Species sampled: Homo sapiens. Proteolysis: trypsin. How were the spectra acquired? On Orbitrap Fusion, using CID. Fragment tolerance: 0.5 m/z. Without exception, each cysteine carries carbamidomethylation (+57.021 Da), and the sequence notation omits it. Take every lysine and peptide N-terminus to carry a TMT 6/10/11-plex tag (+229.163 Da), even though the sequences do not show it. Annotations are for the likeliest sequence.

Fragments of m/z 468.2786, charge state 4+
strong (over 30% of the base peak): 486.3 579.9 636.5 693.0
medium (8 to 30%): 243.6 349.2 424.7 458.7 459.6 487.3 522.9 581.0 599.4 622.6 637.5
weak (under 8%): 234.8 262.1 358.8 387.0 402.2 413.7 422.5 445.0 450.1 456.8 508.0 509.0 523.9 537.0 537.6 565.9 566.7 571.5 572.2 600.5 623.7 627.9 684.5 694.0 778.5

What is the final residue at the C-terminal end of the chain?
R, that is, arginine.

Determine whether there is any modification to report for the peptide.
No, none to report.

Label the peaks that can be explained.
262.1 y2 +SR, 349.2 y3 +S, 486.3 y4 +H, 243.6 y4++, 599.4 y5 +L, 413.7 y7++ +NL, 458.7 b4++, 522.9 b5++ +Q, 579.9 b6++ +N, 636.5 b7++ +L, 693.0 b8++ +L, 487.3 y4 isotope, 600.5 y5 isotope

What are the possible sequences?
KESLQNLLHSSR
ID confidence: 0.99